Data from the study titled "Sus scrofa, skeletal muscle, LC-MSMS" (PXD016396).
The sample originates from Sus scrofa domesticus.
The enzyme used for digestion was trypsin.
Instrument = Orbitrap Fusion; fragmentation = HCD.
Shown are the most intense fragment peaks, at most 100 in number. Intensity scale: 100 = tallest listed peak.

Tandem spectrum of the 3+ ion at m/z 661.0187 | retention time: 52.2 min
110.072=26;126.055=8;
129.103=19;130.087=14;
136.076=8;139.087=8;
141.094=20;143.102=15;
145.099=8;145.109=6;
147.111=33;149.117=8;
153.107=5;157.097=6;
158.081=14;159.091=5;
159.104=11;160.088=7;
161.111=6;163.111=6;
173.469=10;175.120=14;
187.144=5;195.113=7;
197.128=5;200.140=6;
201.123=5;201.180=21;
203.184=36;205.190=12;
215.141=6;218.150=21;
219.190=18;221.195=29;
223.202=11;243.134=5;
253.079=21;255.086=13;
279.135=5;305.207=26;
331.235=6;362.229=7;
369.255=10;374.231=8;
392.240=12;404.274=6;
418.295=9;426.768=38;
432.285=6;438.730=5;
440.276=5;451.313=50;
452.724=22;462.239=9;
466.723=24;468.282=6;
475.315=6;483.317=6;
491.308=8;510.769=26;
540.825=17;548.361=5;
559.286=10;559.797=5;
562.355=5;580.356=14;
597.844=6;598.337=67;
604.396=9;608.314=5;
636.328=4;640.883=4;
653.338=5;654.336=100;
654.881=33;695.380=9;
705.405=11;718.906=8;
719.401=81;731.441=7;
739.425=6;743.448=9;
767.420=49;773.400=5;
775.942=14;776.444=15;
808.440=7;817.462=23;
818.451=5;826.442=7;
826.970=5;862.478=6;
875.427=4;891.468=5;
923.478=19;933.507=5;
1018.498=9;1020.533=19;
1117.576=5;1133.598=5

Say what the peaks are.
305.21 (tag ion), 392.24 (b1), 451.31 (y1), 462.24 (y5^2), 510.77 (y6^2), 559.29 (y7^2), 562.36 (y2-H2O), 580.36 (y2), 636.33 (b3-H2O), 654.34 (b3), 695.38 (y3), 739.43 (a4), 767.42 (b4), 923.48 (y5), 1020.53 (y6), 1117.58 (y7)

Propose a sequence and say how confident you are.
[+304.2054]-SFDIPPPPMDEK[+304.2054] (0.99)